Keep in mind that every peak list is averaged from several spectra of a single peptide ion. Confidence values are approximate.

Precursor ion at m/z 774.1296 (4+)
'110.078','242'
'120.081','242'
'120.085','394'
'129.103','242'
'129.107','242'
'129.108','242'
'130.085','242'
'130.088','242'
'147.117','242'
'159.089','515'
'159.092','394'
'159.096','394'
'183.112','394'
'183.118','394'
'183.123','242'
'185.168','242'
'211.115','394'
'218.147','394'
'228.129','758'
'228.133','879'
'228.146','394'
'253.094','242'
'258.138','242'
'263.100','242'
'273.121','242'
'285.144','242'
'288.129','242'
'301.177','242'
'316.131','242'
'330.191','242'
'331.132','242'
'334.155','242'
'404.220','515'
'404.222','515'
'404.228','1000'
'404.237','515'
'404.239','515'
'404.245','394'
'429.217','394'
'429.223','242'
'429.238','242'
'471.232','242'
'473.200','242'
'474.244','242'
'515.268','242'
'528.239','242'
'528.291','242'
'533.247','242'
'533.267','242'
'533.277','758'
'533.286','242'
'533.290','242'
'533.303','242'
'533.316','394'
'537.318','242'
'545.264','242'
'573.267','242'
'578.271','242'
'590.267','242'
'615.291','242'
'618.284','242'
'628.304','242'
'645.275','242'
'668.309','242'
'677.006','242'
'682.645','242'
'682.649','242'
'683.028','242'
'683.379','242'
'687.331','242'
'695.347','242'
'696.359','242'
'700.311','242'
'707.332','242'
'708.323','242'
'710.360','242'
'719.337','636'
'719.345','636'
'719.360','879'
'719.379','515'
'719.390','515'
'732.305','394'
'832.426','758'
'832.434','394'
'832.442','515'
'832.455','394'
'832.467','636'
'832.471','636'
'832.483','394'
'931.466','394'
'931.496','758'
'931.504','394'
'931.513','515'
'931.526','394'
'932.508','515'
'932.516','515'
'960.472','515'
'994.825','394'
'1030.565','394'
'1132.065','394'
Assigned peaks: 218.15 -> y(2) +AK, 404.23 -> y(3) +W, 533.28 -> y(4) +E, 719.35 -> y(5) +W, 832.43 -> y(6) +L, 931.50 -> y(7) +V, 1030.57 -> y(8) +V, 228.13 -> b(2) +LN, 708.32 -> b(6), 573.27 -> b(10)²⁺, 129.10 -> y(1)-H2O, 130.09 -> y(1)-NH3, 515.27 -> y(4)-H2O, 258.14 -> y(4)-H2O²⁺, 473.20 -> b(4)-NH3, 429.22 -> LWE internal, 615.29 -> LWEW internal, 120.08 -> immonium F, 159.09 -> immonium W
Proposed peptide: LNFDAFHGDKGHGGVHDGTTVVLWEWAK (prob. 0.90)
Modifications: none; Share of listed intensity explained: 22%; Bonds covered: 10 of 27

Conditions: The sample analysed here came from Zea mays. Frag. method: CID.